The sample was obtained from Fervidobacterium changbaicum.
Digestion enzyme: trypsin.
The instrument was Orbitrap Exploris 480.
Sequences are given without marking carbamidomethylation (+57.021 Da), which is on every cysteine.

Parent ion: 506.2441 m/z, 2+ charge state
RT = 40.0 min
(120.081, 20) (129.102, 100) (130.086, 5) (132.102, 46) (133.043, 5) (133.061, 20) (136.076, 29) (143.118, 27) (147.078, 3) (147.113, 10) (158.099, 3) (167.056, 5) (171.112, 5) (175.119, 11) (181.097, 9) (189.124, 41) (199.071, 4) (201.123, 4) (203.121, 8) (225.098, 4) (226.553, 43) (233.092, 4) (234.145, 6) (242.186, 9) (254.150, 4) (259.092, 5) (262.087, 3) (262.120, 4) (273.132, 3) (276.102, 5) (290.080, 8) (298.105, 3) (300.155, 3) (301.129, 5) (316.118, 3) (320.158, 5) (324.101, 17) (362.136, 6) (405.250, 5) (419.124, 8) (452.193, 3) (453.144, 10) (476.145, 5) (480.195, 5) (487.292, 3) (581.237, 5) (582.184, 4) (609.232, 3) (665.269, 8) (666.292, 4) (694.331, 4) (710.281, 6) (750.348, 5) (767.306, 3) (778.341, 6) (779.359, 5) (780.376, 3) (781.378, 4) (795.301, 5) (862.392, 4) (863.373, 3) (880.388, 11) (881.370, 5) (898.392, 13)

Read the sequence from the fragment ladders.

The precursor is at m/z 506.2441, its charge is 2+, and its neutral mass is 1010.474 Da.

For the y series, read from the C-terminus and start from water plus a proton (19.018):
y1 132.102: +113.084 = L/I
y2 189.124: +57.022 = G
y(n) 898.392: +709.268 = a gap, not read here
MH+ - last y ion: 113.09 = L/I

b series, N-terminal residue first, counted from a proton (1.007):
b2 242.186: +241.179 = possibly K + L/I
b3 405.250: +163.064 = Y
b(n) 880.388: +475.138 = a gap, not read here
Step from the final b ion to the whole peptide (MH+ - H2O): 113.08 = L/I

Given the precursor mass, the b ion at 242.186 and the y ion at 898.392 break bonds that are 128.09 apart: K
Given the precursor mass, the b ion at 405.250 and the y ion at 189.124 break bonds that are 418.11 apart: a gap, not read here

So far the sequence reads LKY[418.11]GL, with masses in place of the unread parts. L = Leu or Ile.

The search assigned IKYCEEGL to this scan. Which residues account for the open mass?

The gap of 418.11 is C(+57.02)EE, calculated 418.116.
The whole peptide comes to 1010.474 Da, against 1010.474 measured.

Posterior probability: 0.99
Peak labels: y1 +L (132.10); y2 +G (189.12); y7 (898.39); b2 +IK (242.19); b3 +Y (405.25); b7 (880.39); y2-H2O (171.11); y3-H2O (300.16); y7-NH3 (881.37); int CEE (419.12); int YCE (453.14); int CEEG (476.15); int KYCE (581.24); int YCEE (582.18); imm. C(cam) (133.04); imm. Y (136.08)